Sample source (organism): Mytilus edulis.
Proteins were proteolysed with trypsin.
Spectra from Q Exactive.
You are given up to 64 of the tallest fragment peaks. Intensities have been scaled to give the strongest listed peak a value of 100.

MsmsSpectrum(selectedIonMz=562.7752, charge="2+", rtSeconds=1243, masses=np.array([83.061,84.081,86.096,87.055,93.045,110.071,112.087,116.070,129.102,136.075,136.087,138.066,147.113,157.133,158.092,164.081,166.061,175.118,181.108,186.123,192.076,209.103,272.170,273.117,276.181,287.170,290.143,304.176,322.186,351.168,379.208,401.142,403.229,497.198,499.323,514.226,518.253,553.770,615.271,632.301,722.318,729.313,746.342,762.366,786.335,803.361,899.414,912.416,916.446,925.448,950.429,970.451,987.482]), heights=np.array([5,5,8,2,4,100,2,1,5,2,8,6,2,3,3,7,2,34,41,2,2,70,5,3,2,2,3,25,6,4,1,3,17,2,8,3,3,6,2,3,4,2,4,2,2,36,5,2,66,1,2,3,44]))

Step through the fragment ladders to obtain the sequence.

Precursor m/z 562.7752, charge 2+, neutral mass 1123.536 Da.

For the y series, read from the C-terminus and start from water plus a proton (19.018):
y1 175.118: +156.100 = R
y2 290.143: +115.025 = D
y3 403.229: +113.086 = L/I
y4 518.253: +115.024 = D
y5 632.301: +114.048 = N
y6 746.342: +114.041 = N
y7 803.361: +57.019 = G
y8 916.446: +113.085 = L/I
y9 987.482: +71.036 = A
Spacing between the final y ion and MH+: 137.06 = H

Series: b; read from: N-terminus; start: a proton (1.007):
b2 209.103: +208.096 = perhaps A + H (order unknown)
b3 322.186: +113.083 = L/I
b4 379.208: +57.022 = G
b ion 722.318: +343.110 = a stretch of undetermined residues
b ion 950.429: +228.111 = perhaps D + L/I, or E + V, or M + P (order unknown)
Step from the last b ion to MH+ less water: 156.10 = R

We match the spectrum to HALGNNDIDR, calculated mass 1123.537 Da. Telling L from I takes more than these masses.

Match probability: 0.99
Assigned peaks: 86.096 = imm L/I, 87.055 = imm N, 110.071 = imm H, 112.087 = imm R-NH3, 158.092 = y1-NH3, 175.118 = y1, 181.108 = a2, 209.103 = b2, 273.117 = y2-NH3, 290.143 = y2, 304.176 = b3-H2O, 322.186 = b3, 379.208 = b4, 401.142 = internal GNND, 403.229 = y3, 518.253 = y4, 553.770 = parent-H2O++, 615.271 = y5-NH3, 632.301 = y5, 722.318 = b7, 729.313 = y6-NH3, 746.342 = y6, 786.335 = y7-NH3, 803.361 = y7, 899.414 = y8-NH3, 916.446 = y8, 950.429 = b9, 970.451 = y9-NH3, 987.482 = y9